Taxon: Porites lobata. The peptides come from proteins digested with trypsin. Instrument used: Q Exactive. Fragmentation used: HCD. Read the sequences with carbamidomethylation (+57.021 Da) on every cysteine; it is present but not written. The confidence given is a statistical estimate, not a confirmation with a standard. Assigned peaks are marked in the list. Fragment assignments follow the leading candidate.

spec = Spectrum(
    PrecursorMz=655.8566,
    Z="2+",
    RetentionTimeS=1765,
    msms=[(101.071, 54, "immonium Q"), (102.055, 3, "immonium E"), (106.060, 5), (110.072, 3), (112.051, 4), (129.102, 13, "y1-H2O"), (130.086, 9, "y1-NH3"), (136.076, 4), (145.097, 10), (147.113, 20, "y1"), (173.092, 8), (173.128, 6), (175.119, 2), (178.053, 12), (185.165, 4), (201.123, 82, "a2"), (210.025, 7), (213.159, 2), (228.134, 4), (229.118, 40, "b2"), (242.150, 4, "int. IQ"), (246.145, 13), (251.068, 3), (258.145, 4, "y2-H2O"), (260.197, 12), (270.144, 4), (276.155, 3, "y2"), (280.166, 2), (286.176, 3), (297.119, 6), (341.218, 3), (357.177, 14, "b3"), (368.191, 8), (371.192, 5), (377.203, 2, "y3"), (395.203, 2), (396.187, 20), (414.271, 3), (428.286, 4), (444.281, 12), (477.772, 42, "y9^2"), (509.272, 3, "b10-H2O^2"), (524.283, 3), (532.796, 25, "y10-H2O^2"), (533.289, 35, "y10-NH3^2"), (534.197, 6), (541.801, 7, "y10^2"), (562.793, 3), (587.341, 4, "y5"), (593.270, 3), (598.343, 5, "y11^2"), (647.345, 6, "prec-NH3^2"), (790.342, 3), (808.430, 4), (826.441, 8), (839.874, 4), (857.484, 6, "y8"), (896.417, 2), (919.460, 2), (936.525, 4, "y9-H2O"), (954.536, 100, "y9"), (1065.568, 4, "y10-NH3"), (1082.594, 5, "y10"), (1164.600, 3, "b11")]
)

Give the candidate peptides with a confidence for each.
DIQPGGRPLTEK - 0.99

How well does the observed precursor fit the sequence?
Taking 655.8568 as the calculated m/z, the error equals -0.3 ppm.